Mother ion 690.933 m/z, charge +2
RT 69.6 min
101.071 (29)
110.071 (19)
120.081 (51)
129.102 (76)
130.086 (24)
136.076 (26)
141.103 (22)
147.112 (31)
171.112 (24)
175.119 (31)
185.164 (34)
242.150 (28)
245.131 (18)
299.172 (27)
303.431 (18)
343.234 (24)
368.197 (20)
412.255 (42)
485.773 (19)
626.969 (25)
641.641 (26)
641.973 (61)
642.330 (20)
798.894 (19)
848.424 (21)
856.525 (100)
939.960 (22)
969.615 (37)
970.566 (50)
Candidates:
1. IGLQIGTLNKPVK (90%)
PTMs: none
Elemental formula: C63H113N17O17
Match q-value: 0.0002
Protein: GTP cyclohydrolase 1 type 2 homolog (BATR1942_10895, A0ABM5LZ70)
Protein's organism: Bacillus atrophaeus
Precursor neutral mass: 1379.851 Da
Residues whose order the peaks leave open: I1-G2, L3-Q4, G6-K10, P11-V12
Fragment matches: 101.071 -> imm. Q; 129.102 -> y1-H2O; 130.086 -> y1-NH3; 147.112 -> y1; 171.112 -> b2; 299.172 -> int GLQ; 343.234 -> y3; 412.255 -> b4; 856.525 -> y8; 969.615 -> y9

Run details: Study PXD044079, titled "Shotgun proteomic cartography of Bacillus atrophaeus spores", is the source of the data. Material from Bacillus atrophaeus ATCC 9372 was analysed. Sample conditions: strain: ATCC 9372; material: spores; extract: SDS-PAGE single band, trypsin digest. For digestion, trypsin was used. Instrument used: Q Exactive HF.